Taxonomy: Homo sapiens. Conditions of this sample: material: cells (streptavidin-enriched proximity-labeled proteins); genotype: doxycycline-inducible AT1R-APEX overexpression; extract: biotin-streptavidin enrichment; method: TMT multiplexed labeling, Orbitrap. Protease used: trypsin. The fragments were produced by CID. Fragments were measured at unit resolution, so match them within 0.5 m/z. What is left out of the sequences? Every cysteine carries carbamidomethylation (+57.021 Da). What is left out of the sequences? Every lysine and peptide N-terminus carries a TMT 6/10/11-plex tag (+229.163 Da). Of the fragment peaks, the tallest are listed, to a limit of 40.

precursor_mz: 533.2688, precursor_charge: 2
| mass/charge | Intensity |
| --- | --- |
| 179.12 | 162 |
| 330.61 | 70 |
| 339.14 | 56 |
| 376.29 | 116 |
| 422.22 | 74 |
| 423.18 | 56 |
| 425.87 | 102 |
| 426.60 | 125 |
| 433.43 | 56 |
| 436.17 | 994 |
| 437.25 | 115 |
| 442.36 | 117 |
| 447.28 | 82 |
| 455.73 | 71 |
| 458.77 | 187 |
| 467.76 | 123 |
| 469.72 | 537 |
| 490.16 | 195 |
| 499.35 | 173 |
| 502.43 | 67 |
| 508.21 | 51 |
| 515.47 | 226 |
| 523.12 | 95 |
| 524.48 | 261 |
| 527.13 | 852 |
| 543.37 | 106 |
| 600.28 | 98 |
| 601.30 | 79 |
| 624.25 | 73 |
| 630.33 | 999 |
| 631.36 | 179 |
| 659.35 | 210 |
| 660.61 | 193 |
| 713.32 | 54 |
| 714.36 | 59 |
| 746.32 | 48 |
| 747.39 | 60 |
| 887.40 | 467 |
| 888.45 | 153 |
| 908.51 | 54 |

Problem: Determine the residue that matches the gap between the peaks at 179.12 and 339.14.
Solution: Measured gap 160.02 versus residue mass 160.03: a match to cysteine (C) with carbamidomethylation.

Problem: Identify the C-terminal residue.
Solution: C (cysteine).

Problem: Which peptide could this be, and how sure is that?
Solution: LVTSPCC
Conf.: good, 95%

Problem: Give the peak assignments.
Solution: {"179.12": "y1", "339.14": "y2", "436.17": "y3", "523.12": "y4", "624.25": "y5", "442.36": "b2", "543.37": "b3", "630.33": "b4", "887.40": "b6", "515.47": "a3", "524.48": "precursor-H2O++", "437.25": "y3 M+1", "631.36": "b4 M+1", "888.45": "b6 M+1"}

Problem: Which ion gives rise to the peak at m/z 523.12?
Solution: The ion observed at m/z 523.12 is y4. It represents the last 4 residues (SPCC), charge 1+.

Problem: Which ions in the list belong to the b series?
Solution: b2, b3, b4 and b6.